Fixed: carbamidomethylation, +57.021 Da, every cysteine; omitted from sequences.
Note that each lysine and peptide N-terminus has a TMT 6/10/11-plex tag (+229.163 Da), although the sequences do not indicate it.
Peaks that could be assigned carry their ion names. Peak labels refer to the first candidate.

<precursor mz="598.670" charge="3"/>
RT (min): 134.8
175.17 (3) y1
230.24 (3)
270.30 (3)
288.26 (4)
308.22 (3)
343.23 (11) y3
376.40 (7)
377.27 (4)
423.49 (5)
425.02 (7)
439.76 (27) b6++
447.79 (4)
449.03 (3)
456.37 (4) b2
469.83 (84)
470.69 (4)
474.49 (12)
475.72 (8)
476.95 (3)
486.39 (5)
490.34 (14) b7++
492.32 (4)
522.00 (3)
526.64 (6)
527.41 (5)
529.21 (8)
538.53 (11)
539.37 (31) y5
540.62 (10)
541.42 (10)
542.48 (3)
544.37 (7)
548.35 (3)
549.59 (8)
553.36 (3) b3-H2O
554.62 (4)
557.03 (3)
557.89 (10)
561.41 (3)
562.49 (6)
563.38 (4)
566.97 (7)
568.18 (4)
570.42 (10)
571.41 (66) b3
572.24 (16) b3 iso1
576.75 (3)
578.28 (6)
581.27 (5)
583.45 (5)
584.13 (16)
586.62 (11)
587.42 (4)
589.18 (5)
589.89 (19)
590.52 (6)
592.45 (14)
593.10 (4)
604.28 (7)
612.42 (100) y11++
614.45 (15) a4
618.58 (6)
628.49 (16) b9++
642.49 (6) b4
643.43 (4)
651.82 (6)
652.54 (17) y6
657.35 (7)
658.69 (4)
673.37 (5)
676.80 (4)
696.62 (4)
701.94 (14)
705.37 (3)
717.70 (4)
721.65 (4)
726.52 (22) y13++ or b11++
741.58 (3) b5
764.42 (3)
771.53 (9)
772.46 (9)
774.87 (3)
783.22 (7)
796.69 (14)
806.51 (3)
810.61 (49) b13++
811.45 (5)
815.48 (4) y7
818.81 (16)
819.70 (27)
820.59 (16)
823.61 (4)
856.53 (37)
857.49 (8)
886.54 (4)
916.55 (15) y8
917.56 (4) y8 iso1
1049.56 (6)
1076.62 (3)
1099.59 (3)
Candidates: {"LLDAVDTYIPVPAR with a sodium ion in place of a proton (+21.982 Da) (unlocalised)": "high, 90%"}
Protein match: Elongation factor Tu, mitochondrial (TUFM, P49411) | Position in protein: 242-255

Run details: Derived from Homo sapiens. enzyme=trypsin. MS instrument: Orbitrap Fusion Lumos | fragmentation: CID. Fragment masses are of low resolution, good to about 0.5 m/z.